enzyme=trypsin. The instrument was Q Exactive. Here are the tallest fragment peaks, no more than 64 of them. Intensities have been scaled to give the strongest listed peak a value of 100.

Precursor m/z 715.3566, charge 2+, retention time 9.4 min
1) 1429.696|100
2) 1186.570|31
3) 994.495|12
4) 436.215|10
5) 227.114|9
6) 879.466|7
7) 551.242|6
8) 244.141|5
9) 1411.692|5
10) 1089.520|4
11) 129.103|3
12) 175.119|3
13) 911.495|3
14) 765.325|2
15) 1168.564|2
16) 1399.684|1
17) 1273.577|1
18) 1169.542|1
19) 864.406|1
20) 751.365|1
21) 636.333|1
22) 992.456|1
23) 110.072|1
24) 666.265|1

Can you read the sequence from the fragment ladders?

Precursor: m/z 715.3566; charge: 2+; neutral mass: 1428.699 Da.

Stepping through the y ions from the C-terminus, beginning from water plus a proton (19.018):
y1 175.119: +156.101 = R
y 436.215: +261.096 = maybe C(+57.02) + T, or F + N, or M(+15.99) + N; order not shown
y 551.242: +115.027 = D
y 666.265: +115.023 = D
y 864.406: +198.141 = a gap consistent with V + V
y 992.456: +128.050 = Q
y 1089.520: +97.064 = P
y 1186.570: +97.050 = P
Whole peptide (MH+) minus the last y ion: 243.14 = maybe D + K, or R + S; order not shown

From the N-terminus, the b series, with one proton (1.007) as its origin:
b2 244.141: +243.134 = maybe D + K, or R + S; order not shown
b 879.466: +635.325 = an open gap
b 994.495: +115.029 = D
b 1168.564: +174.069 = a gap consistent with S + S
What remains between the final b ion and the whole peptide (MH+, less water)? 243.13 = maybe D + K, or R + S; order not shown

From b 1168.564, y 175.119 and the neutral mass: 87.03 = S

These steps get as far as {243.134}PPQ{198.141}DD{174.069}SR, leaving the gaps open.

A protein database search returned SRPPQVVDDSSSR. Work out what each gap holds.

- SR: calculated 243.133, observed 243.134
- VV: calculated 198.137, observed 198.141
- SS: calculated 174.064, observed 174.069
Calculated mass 1428.696 Da; observed 1428.699 Da.

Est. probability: 99%
Fragment annotation: 1429.696 -> precursor+ | 1186.570 -> y11+ | 994.495 -> b9+ | 436.215 -> y4+ | 227.114 -> b2-NH3+ | 879.466 -> b8+ | 551.242 -> y5+ | 244.141 -> b2+ | 1089.520 -> y10+ | 175.119 -> y1+ | 1168.564 -> b11+ | 1169.542 -> y11-NH3+ | 864.406 -> y8+ | 636.333 -> internal PPQVVD | 992.456 -> y9+ | 666.265 -> y6+